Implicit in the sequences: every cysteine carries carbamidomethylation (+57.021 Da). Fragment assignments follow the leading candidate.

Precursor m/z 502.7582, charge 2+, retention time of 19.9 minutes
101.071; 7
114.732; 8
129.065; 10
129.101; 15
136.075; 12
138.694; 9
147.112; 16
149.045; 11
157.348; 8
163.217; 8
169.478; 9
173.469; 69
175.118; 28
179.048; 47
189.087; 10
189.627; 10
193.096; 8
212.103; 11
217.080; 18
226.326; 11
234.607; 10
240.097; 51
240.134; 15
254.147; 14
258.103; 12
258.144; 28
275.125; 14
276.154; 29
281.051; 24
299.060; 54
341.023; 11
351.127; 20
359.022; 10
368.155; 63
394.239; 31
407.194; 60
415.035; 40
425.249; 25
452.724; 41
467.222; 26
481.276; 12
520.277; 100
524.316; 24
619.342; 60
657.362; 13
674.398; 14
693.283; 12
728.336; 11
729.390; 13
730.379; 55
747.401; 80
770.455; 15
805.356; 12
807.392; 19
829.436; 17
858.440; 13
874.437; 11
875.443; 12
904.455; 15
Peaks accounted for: 101.071 = imm. Q, 129.101 = y(1)-H2O+, 147.112 = y(1)+, 240.097 = b(2)-H2O+, 258.144 = y(2)-H2O+, 276.154 = y(2)+, 368.155 = b(3)-H2O+, 407.194 = y(3)+, 467.222 = b(4)-H2O+, 520.277 = y(4)+, 619.342 = y(5)+, 729.390 = y(6)-H2O+, 730.379 = y(6)-NH3+, 747.401 = y(6)+, 858.440 = y(7)-NH3+
Top hit: EQQVLMEK
Match confidence: confident
Mods: none; Chemical formula: C42H73N11O15S; Explained intensity: 44%; Backbone bonds with an ion: 6 of 7; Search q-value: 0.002; Protein: RNA-binding protein (rmn1, B6K5G4); Position in protein: 405-412; Organism: Schizosaccharomyces japonicus

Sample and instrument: Biological source: Schizosaccharomyces japonicus. Recorded for this sample: material: vegetative cells; genotype: Pab2-TurboID fusion; treatment: bait: Pab2-TurboID proximity labeling; extract: streptavidin enrichment of biotinylated proteins. Protease: trypsin. The mass spectrometer used was Orbitrap Fusion, with HCD as the fragmentation method.